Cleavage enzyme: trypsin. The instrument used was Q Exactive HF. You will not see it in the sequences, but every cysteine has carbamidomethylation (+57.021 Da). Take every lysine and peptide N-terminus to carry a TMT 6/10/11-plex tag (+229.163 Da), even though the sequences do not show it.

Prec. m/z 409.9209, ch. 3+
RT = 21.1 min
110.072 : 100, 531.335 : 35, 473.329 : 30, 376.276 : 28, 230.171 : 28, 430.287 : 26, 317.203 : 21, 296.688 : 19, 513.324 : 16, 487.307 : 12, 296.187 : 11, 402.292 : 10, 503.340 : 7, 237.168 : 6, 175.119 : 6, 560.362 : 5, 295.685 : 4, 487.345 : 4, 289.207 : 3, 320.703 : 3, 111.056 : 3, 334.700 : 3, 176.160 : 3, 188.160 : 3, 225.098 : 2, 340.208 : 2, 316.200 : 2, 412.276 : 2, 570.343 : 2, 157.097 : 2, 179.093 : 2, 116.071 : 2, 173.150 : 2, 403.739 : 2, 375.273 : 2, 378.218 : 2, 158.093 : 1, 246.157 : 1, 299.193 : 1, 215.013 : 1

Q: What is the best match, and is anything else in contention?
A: SITHSPK
Reliability: 99%

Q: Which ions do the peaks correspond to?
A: 376.276 is y_1, 473.329 is y_2, 237.168 is y_2++, 560.362 is y_3, 317.203 is b_1, 430.287 is b_2, 531.335 is b_3, 334.700 is b_4++, 378.218 is b_5++, 340.208 is y_4-H2O++, 412.276 is b_2-H2O, 513.324 is b_3-H2O, 289.207 is a_1, 402.292 is a_2, 503.340 is a_3, 225.098 is internal HS, 110.072 is immonium H, 230.171 is intact tag

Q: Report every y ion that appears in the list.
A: y1, y2 and y3.